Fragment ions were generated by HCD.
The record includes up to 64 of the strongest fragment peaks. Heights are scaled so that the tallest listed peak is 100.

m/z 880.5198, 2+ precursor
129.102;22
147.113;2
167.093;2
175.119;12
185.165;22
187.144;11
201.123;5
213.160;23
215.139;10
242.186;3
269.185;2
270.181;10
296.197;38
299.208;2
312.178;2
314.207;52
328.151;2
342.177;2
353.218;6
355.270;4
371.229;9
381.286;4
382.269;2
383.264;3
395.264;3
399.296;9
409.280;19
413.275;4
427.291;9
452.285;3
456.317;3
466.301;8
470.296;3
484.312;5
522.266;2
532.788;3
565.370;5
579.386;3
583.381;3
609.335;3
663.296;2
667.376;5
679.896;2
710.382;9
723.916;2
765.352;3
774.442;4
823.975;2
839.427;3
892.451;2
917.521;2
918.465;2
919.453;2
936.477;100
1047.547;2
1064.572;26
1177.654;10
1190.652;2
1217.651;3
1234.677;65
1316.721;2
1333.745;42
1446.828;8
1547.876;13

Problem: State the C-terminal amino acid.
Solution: Arginine, written R.

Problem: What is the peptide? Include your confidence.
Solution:
1. IVTIVGLKPETTYAVR | confident

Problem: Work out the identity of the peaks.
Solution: 175.119 = y1; 185.165 = a2; 187.144 = int(TI-CO); 201.123 = int(VT); 213.160 = b2; 215.139 = int(TI); 242.186 = int(LK); 270.181 = int(IVG); 296.197 = b3-H2O; 299.208 = int(GLK); 314.207 = b3; 328.151 = int(PET); 371.229 = int(TIVG); 383.264 = int(IVGL); 399.296 = a4; 409.280 = b4-H2O; 413.275 = int(VTIV); 427.291 = b4; 532.788 = y9(2+); 565.370 = b6-H2O; 583.381 = b6; 609.335 = y5; 663.296 = int(PETTYA); 667.376 = y12(2+); 710.382 = y6; 723.916 = y13(2+); 774.442 = y14(2+); 823.975 = y15(2+); 839.427 = y7; 918.465 = y8-H2O; 919.453 = y8-NH3; 936.477 = y8; 1047.547 = y9-NH3; 1064.572 = y9; 1177.654 = y10; 1217.651 = y11-NH3; 1234.677 = y11; 1316.721 = y12-NH3; 1333.745 = y12; 1446.828 = y13; 1547.876 = y14

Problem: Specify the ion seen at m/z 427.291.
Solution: The peak at m/z 427.291 is b4: the first 4 residues (IVTI), charge 1+.

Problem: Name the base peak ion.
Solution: m/z 936.477, ion y8, the last 8 residues (PETTYAVR), charge 1+.

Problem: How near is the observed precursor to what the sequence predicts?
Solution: The calculated m/z comes out at 880.5195, for an error of +0.4 ppm.

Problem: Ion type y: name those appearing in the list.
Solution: y1, y5, y6, y7, y8, y9, y10, y11, y12, y13, y14 and y15.